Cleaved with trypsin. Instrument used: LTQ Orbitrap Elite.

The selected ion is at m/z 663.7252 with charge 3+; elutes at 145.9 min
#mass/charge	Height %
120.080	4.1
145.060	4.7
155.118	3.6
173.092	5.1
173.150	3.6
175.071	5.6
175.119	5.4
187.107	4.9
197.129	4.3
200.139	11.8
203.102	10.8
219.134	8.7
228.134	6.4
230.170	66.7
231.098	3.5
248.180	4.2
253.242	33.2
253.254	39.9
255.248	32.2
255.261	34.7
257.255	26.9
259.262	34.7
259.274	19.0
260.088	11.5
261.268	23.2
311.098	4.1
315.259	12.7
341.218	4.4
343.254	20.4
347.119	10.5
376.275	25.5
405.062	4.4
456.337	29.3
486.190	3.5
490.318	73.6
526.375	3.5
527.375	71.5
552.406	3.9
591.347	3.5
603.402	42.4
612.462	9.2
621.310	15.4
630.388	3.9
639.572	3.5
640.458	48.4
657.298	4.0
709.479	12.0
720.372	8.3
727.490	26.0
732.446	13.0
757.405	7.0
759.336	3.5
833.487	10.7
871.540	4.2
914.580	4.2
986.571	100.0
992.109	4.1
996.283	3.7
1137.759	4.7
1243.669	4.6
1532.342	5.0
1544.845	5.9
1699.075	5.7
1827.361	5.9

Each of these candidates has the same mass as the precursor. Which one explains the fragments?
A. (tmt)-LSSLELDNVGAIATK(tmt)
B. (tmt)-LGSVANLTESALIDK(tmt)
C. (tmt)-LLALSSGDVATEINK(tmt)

C
Matching b and y ions: 2 for A, 2 for B and 12 for C.

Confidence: 99%
Labelled peaks: internal SG = 145.060, internal AT = 173.092, internal SS = 175.071, internal IN-CO = 200.139, internal TE-CO = 203.102, internal IN = 228.134, whole tag = 230.170, internal TE = 231.098, internal SGD = 260.088, a1 = 315.259, b1 = 343.254, internal SSGD = 347.119, y1 = 376.275, b2 = 456.337, y2 = 490.318, b3 = 527.375, y3 = 603.402, a4 = 612.462, b4 = 640.458, b5-H2O = 709.479, b5 = 727.490, y4 = 732.446, y5 = 833.487, b7 = 871.540, b8 = 986.571